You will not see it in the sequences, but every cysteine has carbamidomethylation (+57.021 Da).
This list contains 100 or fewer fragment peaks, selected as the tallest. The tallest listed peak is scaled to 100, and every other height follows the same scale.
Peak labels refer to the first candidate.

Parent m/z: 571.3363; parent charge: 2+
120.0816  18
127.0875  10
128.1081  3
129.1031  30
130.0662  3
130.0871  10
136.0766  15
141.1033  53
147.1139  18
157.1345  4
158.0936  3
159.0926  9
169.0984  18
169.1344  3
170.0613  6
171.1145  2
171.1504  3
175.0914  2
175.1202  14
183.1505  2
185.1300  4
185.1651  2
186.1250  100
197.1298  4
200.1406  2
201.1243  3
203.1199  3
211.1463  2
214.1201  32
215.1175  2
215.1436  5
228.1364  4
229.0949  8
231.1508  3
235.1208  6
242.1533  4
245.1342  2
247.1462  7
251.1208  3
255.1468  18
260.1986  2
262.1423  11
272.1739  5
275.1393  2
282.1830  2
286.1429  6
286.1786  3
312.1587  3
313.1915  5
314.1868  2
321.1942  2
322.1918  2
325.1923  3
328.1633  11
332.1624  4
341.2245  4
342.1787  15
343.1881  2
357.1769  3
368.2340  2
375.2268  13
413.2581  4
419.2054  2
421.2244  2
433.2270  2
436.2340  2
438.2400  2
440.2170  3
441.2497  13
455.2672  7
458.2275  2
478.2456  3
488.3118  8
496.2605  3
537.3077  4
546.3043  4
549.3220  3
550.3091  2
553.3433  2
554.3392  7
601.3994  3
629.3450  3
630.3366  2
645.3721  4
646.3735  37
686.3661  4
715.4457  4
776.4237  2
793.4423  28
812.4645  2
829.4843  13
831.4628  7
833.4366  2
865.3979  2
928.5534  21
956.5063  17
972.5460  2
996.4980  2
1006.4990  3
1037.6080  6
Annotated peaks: 147.1139 -> y1 +K; 262.1423 -> y2 +D; 375.2268 -> y3 +I; 488.3118 -> y4 +I; 601.3994 -> y5 +L; 715.4457 -> y6 +N; 829.4843 -> y7 +N; 928.5534 -> y8 +V; 214.1201 -> b2 +NV; 313.1915 -> b3 +V; 129.1031 -> y1-H2O; 130.0871 -> y1-NH3; 812.4645 -> y7-NH3; 186.1250 -> a2; 328.1633 -> int VNN; 342.1787 -> int NNL; 441.2497 -> int VNNL; 455.2672 -> int NNLI
Rank 1: NVVNNLIIDK (confident)
PTMs: none; Molecular formula: C50H88N14O16; Explained intensity: 40%; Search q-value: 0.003; Neutral mass: 1140.658 Da; Termini: one end was not made by the enzyme; Order taken from the database: N1-V2

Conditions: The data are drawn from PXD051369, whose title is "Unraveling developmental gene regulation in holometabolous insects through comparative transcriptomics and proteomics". Taxonomy: Bombyx mori. Sample conditions: material: whole animal; time: egg, freshly laid (white); stage: egg. Proteolysis: trypsin. Tandem mass spectra were obtained on Orbitrap Exploris 480 by means of HCD fragmentation.